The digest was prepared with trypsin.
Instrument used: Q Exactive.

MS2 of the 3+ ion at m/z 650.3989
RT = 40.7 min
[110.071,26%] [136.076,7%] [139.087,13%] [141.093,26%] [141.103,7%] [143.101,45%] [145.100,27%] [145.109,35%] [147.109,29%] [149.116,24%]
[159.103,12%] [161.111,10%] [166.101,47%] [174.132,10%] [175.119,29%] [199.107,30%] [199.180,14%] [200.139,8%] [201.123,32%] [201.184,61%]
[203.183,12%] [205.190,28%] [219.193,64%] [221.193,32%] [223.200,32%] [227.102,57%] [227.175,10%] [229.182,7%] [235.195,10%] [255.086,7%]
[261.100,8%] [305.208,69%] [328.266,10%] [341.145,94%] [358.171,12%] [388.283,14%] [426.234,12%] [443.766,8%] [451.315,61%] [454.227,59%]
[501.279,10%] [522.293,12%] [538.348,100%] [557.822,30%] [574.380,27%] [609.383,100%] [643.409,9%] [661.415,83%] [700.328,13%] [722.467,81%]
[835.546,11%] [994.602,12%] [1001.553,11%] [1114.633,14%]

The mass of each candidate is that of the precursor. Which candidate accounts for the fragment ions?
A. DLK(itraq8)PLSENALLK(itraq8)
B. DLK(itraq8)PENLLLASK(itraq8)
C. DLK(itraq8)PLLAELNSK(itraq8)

Answer B: DLK(itraq8)PENLLLASK(itraq8). b and y ions matched in the spectrum: 2 for A, 10 for B and 3 for C.

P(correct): 99%
Matched peaks: {"451.315": "y1", "538.348": "y2", "609.383": "y3", "722.467": "y4", "835.546": "y5", "661.415": "b3", "1001.553": "b6", "501.279": "b6²⁺", "1114.633": "b7", "557.822": "b7²⁺", "643.409": "b3-H2O", "201.123": "a2", "341.145": "internal PEN", "454.227": "internal PENL"}